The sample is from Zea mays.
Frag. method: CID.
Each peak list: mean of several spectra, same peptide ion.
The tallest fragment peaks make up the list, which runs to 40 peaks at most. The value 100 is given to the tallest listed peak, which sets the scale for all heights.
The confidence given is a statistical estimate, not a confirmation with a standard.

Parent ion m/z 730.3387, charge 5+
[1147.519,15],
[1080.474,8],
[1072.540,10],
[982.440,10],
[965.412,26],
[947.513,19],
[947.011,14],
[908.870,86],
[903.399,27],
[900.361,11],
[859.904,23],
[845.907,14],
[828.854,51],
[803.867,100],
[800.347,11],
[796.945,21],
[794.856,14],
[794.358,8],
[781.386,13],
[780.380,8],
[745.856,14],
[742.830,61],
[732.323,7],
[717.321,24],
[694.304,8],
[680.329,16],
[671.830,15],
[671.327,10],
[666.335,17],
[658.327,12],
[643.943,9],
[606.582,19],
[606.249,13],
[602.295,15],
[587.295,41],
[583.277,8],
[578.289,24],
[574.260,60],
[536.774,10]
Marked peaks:
mz,ion
780.380,y6
982.440,y8 +SD
694.304,y12^2+
742.830,y13^2+ +P
800.347,y14^2+ +D
828.854,y15^2+ +G
908.870,y16^2+ +C(+57.02)
606.249,y16^3+
965.412,y17^2+ +L
643.943,y17^3+
1072.540,b11
536.774,b11^2+
587.295,b12^2+ +T
680.329,b13^2+ +W
745.856,b14^2+ +M
859.904,b16^2+ +DL
900.361,y16-NH3^2+
578.289,b12-H2O^2+
671.327,b13-H2O^2+
794.358,b15-H2O^2+
606.582,y16^3+ 13C
671.830,b13-H2O^2+ 13C
794.856,b15-H2O^2+ 13C
Sequence: LGVVHSHGGEVTWMDLLC(+57.02)GDPNGPHSDEEYLAR
P(correct): 90%
Modified residues: carbamidomethylation on C18 | Formula: C157H235N45O52S2 | Calculated mass: 3646.6569 Da | Matched intensity: 57% | Bond coverage: 12 of 32 | Order not fixed by the main ion series: L1-V11, D15-L16, N22-H25, S26-D27, E28-R33